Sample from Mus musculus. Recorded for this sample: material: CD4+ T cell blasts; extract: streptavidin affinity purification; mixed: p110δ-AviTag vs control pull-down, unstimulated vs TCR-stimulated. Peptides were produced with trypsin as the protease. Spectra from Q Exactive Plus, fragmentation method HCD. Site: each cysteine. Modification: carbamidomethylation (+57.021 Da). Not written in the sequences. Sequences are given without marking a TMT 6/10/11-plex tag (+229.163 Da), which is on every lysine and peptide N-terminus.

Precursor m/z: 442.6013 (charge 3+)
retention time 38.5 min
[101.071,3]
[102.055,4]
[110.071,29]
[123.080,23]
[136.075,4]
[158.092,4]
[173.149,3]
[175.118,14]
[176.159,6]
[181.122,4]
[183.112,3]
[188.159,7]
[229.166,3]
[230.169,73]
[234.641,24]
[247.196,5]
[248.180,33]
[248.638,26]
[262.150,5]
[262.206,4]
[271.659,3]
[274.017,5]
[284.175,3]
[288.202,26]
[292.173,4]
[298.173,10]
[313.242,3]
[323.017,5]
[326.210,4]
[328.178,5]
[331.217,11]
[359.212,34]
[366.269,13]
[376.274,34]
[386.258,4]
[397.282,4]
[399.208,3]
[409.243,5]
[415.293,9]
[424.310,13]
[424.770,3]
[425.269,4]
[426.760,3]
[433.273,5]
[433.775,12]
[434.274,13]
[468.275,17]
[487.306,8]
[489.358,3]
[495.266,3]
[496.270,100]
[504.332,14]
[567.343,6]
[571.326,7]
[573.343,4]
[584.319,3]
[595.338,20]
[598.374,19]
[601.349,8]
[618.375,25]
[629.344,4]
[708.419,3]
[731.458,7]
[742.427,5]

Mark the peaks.
- 376.274: y1
- 504.332: y2
- 618.375: y3
- 731.458: y4
- 359.212: b1
- 496.270: b2
- 248.638: b2++
- 595.338: b3
- 298.173: b3++
- 708.419: b4
- 487.306: y2-NH3
- 601.349: y3-NH3
- 331.217: a1
- 468.275: a2
- 567.343: a3
- 101.071: Imm-Q
- 102.055: Imm-E
- 110.071: Imm-H
- 230.169: tag ion

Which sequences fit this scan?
{"EHVLNQK": 0.99}

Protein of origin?
Disks large-associated protein 5 (Dlgap5, Q8K4R9), residues 376 to 382.

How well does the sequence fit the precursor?
From the calculated m/z, 442.6029, an error of -3.6 ppm follows.